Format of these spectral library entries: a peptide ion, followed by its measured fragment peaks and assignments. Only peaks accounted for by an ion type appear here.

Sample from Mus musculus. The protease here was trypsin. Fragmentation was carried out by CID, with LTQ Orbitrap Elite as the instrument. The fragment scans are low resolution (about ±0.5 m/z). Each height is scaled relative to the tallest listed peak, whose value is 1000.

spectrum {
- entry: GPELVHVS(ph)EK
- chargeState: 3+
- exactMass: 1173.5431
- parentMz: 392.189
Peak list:
(359.61, 1000) = parent-H3PO4+++
(373.29, 75) = y9+++
(446.29, 39) = y7++
(461.84, 52) = y8-H3PO4++
(501.82, 91) = y8-H2O++
(510.75, 99) = y8++
}
Est. probability: 99%

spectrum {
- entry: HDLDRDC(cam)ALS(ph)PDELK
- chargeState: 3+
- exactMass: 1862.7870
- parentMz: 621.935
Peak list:
(583.30, 331) = b10-H3PO4++
(589.48, 1000) = parent-H3PO4+++
(601.23, 100) = y5
(602.38, 47) = y5 iso1
(753.94, 83) = b13-H3PO4++
(802.87, 93) = b13++
(810.43, 29) = b14-H3PO4++
(863.89, 62) = y14++
}
Est. probability: 99%